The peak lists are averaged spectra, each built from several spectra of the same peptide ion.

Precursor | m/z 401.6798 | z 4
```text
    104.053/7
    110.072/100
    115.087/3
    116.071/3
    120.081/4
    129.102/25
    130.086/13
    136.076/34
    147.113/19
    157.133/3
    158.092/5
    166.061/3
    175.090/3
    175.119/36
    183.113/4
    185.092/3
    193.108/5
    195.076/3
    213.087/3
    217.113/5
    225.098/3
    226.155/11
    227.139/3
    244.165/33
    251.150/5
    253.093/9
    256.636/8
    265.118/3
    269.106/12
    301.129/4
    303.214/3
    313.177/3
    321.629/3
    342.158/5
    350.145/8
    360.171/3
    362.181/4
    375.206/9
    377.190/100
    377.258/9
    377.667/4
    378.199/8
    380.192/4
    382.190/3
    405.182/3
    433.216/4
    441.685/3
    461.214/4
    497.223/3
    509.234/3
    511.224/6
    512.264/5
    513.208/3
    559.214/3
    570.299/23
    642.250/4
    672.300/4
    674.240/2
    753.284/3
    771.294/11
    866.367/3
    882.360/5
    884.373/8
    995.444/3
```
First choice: KPDH[Phospho]YEEIHMPK
Match confidence: 99%
Lower-ranked matches: none
Modifications: phosphorylation on H4 | Calculated mass: 1602.6902 Da | Order taken from the database: K1-P2, D3-E7
Explained peaks: 377.190 prec-98(4+), 110.072 Imm-H, 136.076 Imm-Y, 244.165 y2, 129.102 y1-18, 147.113 y1, 130.086 y1-17, 269.106 int(HM), 226.155 b2, 375.206 y3, 256.636 y4(2+), 104.053 Imm-M, 512.264 y4, 251.150 int(IH), 380.192 int(EIH), 433.216 y7-18(2+), 362.181 int(EIH-18), 185.092 int(PD-28), 382.190 int(IHM), 227.139 y2-17, 313.177 y5(2+), 509.234 int(EEIH), 213.087 int(PD)

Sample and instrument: Species sampled: Escherichia coli. Fragmentation = HCD.